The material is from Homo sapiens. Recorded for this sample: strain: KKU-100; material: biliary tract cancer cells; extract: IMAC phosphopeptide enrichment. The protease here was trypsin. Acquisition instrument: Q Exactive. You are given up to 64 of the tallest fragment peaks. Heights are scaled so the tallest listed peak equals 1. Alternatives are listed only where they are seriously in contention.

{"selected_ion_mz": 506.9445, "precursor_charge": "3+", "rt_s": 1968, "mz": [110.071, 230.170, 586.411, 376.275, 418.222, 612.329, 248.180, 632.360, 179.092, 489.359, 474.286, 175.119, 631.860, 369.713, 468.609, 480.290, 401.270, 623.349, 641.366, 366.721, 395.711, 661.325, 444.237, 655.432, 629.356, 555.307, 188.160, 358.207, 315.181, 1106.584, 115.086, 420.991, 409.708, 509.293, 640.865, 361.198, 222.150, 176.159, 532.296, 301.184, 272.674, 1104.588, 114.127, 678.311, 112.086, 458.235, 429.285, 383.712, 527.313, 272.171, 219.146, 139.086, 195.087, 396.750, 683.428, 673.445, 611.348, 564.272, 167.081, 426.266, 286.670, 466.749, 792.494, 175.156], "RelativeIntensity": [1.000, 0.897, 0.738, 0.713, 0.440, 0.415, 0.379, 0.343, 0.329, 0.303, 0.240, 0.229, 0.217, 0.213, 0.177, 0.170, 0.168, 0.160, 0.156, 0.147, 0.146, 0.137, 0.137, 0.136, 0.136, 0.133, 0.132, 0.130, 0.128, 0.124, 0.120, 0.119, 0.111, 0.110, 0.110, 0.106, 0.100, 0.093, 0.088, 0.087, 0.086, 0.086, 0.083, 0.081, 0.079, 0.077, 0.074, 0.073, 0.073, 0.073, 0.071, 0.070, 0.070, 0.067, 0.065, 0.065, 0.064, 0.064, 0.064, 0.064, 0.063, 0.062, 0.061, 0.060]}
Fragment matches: {"Imm-H": 110.071, "tag ion": 230.170, "y3": 586.411, "y1": 376.275, "b6-H3PO4++": 418.222, "b4-NH3": 612.329, "y2": 489.359, "precursor-H3PO4+++": 474.286, "y4-H3PO4": 655.432, "b4": 629.356, "b3-NH3": 555.307, "b4++": 315.181, "b2++": 222.150, "Imm-R-NH3": 112.086, "b5++": 383.712, "int(GH)": 195.087, "y5-H3PO4++": 396.750, "b4-H2O": 611.348, "b2-NH3": 426.266, "b3++": 286.670, "b7-H3PO4++": 466.749, "y5-H3PO4": 792.494}
Sequences that fit:
#1 (tmt)-GREGHS(ph)PLK(tmt), probability 99%
Error: -0.3 ppm; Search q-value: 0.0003; Organism: Homo sapiens; Precursor neutral mass: 1517.812 Da